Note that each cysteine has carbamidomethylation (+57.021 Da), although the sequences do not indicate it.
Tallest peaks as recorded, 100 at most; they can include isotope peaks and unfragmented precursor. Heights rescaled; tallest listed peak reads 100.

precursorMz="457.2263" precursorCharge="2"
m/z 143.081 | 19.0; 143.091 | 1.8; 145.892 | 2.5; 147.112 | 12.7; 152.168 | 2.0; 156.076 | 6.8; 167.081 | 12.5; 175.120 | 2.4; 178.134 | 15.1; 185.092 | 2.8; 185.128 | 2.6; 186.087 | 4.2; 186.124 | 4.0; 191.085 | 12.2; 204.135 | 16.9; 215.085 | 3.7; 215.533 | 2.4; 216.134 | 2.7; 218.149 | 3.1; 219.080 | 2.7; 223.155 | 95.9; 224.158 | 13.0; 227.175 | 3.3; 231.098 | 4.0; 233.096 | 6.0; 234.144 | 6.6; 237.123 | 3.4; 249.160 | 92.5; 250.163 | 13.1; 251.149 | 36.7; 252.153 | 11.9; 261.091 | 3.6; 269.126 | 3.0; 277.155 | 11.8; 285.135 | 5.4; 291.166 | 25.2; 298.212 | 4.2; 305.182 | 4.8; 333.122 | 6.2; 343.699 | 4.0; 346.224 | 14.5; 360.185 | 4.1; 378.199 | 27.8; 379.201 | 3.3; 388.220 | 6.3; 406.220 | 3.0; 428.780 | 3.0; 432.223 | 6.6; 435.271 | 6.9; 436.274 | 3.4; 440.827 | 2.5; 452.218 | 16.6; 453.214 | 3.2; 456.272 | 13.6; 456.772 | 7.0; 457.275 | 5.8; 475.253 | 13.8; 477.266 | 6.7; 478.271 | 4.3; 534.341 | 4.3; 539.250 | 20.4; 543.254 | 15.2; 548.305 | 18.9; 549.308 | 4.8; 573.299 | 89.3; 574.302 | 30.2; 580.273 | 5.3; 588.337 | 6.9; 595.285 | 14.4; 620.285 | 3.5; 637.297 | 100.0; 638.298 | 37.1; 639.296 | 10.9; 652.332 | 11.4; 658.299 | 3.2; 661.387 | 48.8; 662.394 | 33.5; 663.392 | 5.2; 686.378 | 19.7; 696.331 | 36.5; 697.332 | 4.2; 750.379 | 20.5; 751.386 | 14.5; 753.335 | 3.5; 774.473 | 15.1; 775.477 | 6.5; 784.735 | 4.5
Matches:
* YLGQM[Oxidation]ASK [high, 99%]
Modified residues: oxidation on M5
Theoretical neutral mass: 912.4375 Da
Mass error: +0.6 ppm
Backbone bonds with an ion: 7 of 7
Protein: Short/branched chain specific acyl-CoA dehydrogenase, mitochondrial (Bd1973, Q6MLN4)
Organism: Bdellovibrio bacteriovorus
Neutral mass: 912.438 Da
Stretches of unproven order: none
Ion assignments:
mz,ion
637.297,y6+
249.160,a2+
573.299,y6-CH4SO+
638.298,y6+ iso1
574.302,y6-CH4SO+ iso1
750.379,y7+
686.378,y7-CH4SO+
452.218,y4+
751.386,y7+ iso1
250.163,a2+ iso1
147.112,y1+
277.155,b2+
639.296,y6+ iso2
234.144,y2+
388.220,y4-CH4SO+
333.122,internal GQM[Oxidation]
580.273,y5+
305.182,y3+
216.134,y2-H2O+
Looks chimeric with: HIIAVSSGK/2 at m/z 456.27, with y2+ 204.135, b2+ 251.149, y3+ 291.166, y4+ 378.199, b4+ 435.271, y5+ 477.266, b5+ 534.341, y6+ 548.305, y7+ 661.387, y8+ 774.473

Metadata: The peptides come from proteins digested with trypsin. Dissociation method: HCD.